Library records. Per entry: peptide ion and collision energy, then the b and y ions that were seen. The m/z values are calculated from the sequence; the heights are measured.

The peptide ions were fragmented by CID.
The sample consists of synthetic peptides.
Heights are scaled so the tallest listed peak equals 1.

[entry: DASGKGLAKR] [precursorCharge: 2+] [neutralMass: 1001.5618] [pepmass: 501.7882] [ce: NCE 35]
#m/z	Intensität	Zuordnung
175.119	0.391	y1
187.071	0.037	b2
230.114	0.024	b5^2
274.103	0.066	b3
303.214	0.061	y2
315.166	0.016	b7^2
331.125	0.026	b4
365.240	0.171	y7^2
374.251	0.147	y3
408.756	0.539	y8^2
414.732	0.083	b9^2
444.275	1.000	y9^2
459.220	0.157	b5
487.335	0.521	y4
516.241	0.056	b6
544.357	0.659	y5
629.325	0.129	b7
672.452	0.072	y6
700.362	0.071	b8
729.473	0.090	y7
816.505	0.069	y8
828.457	0.156	b9
END

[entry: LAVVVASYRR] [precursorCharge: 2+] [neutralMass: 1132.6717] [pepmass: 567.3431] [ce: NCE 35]
#m/z	Intensität	Zuordnung
175.119	0.431	y1
185.128	0.265	b2
284.197	0.716	b3
326.680	0.072	y5^2
331.220	0.094	y2
376.214	0.156	y6^2
383.265	0.576	b4
425.748	0.425	y7^2
475.283	0.577	y8^2
482.334	0.272	b5
494.283	0.289	y3
510.801	0.667	y9^2
553.371	0.413	b6
581.315	0.275	y4
652.353	0.505	y5
751.421	0.483	y6
803.466	0.076	b8
850.489	0.202	y7
949.558	0.052	y8
959.567	1.000	b9
1020.595	0.048	y9
END

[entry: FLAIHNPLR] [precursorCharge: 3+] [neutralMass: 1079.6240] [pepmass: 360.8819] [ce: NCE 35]
#m/z	Intensität	Zuordnung
175.119	0.067	y1
193.132	0.021	y3^2
250.153	0.028	y4^2
261.160	0.640	b2
288.203	0.011	y2
291.674	0.044	b5^2
318.682	0.465	y5^2
332.197	0.047	b3
348.695	0.086	b6^2
385.256	0.161	y3
445.281	0.008	b4
467.285	1.000	y8^2
499.299	0.145	y4
582.340	0.021	b5
636.358	0.060	y5
696.383	0.006	b6
749.442	0.002	y6
820.479	0.001	y7
906.520	0.001	b8
END

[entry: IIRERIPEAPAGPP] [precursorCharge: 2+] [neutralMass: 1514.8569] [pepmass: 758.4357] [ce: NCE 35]
#m/z	Intensität	Zuordnung
213.123	0.048	y2
227.175	0.062	b2
270.145	0.127	y3
341.182	0.065	y4
383.277	0.135	b3
438.235	0.308	y5
504.303	0.165	b8^2
509.272	0.438	y6
512.319	0.272	b4
539.822	0.156	b9^2
567.301	0.043	y11^2
588.348	0.081	b10^2
623.867	0.208	b11^2
638.314	0.210	y7
645.352	0.238	y12^2
652.378	0.727	b12^2
668.420	0.277	b5
700.904	1.000	b13^2
735.367	0.421	y8
781.504	0.123	b6
848.451	0.086	y9
878.557	0.072	b7
1004.552	0.275	y10
1007.600	0.527	b8
1078.637	0.127	b9
1133.595	0.152	y11
1175.690	0.022	b10
1246.727	0.002	b11
1289.696	0.031	y12
1303.748	0.045	b12
1400.801	0.015	b13
1402.780	0.003	y13
END

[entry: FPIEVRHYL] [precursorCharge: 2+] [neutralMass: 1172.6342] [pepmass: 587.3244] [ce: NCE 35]
#m/z	Intensität	Zuordnung
245.128	0.082	b2
294.666	0.006	y4^2
295.165	0.089	y2
344.200	0.009	y5^2
358.213	0.055	b3
408.722	0.031	y6^2
432.224	0.064	y3
440.245	0.097	b7^2
465.264	0.212	y7^2
487.255	0.100	b4
513.790	1.000	y8^2
521.777	0.568	b8^2
687.394	0.203	y5
742.425	0.066	b6
816.436	0.328	y6
879.484	0.168	b7
929.520	0.272	y7
1026.573	0.029	y8
1042.547	0.006	b8
END

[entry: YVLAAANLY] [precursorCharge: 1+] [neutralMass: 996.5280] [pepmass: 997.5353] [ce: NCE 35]
#m/z	Intensität	Zuordnung
295.165	0.002	y2
376.223	0.012	b3
409.208	0.008	y3
447.260	0.027	b4
480.245	0.012	y4
518.297	0.102	b5
551.282	0.091	y5
589.334	0.171	b6
622.320	0.052	y6
703.377	0.184	b7
735.404	0.088	y7
816.461	1.000	b8
834.472	0.012	y8
END

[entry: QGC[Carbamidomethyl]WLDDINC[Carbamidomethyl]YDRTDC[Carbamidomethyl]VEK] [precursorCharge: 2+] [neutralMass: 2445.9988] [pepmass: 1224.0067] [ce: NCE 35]
#m/z	Intensität	Zuordnung
375.224	0.031	y3
532.197	0.010	b4
535.254	0.833	y4
593.264	0.011	y9^2
645.281	0.019	b5
650.281	0.064	y5
673.279	0.015	y10^2
730.301	0.029	y11^2
751.329	0.056	y6
760.308	0.070	b6
875.335	0.049	b7
899.370	0.005	b14^2
901.870	0.042	y14^2
907.430	1.000	y7
956.883	0.016	b15^2
958.412	0.077	y15^2
988.419	0.034	b8
1022.457	0.089	y8
1086.433	0.071	b17^2
1102.462	0.027	b9
1150.954	0.024	b18^2
1159.977	0.024	y18^2
1185.521	0.102	y9
1345.551	0.046	y10
1425.556	0.020	b11
1459.594	0.081	y11
1540.583	0.058	b12
1572.678	0.324	y12
1687.705	0.196	y13
1802.732	0.039	y14
1912.759	0.021	b15
1915.816	0.044	y15
END